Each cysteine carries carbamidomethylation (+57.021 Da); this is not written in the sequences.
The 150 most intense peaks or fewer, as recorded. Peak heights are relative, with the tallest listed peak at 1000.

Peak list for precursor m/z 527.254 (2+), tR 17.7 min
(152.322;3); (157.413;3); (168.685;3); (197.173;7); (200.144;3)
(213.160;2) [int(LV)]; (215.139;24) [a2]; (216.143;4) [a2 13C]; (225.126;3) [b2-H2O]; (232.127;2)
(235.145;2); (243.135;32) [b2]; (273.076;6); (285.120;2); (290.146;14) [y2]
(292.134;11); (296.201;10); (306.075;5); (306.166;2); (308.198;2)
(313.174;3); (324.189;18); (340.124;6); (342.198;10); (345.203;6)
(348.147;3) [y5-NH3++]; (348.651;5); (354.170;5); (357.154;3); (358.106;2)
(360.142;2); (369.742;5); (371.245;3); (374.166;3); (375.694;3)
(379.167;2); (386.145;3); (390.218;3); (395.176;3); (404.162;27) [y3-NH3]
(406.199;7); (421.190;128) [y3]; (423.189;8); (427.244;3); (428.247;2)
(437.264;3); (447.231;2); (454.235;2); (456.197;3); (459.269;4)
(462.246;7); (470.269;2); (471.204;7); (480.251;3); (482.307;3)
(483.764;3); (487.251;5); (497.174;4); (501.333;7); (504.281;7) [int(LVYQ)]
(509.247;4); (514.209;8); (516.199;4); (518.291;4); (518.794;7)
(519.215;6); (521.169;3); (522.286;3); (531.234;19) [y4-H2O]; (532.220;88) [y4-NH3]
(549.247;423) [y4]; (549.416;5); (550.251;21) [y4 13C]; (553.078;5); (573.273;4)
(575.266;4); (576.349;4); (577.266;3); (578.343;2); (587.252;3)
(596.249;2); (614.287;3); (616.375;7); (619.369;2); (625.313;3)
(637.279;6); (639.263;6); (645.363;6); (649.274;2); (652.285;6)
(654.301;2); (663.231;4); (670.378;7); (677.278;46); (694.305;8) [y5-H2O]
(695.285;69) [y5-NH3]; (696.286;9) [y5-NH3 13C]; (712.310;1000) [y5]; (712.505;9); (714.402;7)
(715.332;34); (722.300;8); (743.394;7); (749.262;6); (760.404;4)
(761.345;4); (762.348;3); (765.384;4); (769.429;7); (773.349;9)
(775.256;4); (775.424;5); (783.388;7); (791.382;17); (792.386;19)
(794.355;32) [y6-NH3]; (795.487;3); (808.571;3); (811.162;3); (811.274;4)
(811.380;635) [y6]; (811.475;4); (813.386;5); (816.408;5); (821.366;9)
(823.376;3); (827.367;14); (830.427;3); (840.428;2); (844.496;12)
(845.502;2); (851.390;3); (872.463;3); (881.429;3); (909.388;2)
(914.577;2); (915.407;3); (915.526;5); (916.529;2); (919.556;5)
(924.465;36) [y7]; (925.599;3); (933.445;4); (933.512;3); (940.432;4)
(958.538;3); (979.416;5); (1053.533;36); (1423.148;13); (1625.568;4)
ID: ELVYQMDR (confidence 99%)
Mods: none; Chemical formula: C45H72N12O15S; Matched intensity: 78%; Neutral mass: 1052.493 Da

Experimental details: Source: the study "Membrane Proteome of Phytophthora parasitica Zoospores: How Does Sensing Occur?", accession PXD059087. Material from Phytophthora nicotianae was analysed. The sample: material: zoospore flagella membrane fraction; time: zoospore stage; medium: V8 liquid medium, then 2% water agar for 7 days, zoospores released in water; extract: membrane-enriched (Mem-PER), SDS-PAGE gel band in-gel tryptic digest. For digestion, trypsin was used. Spectra were acquired on timsTOF Pro.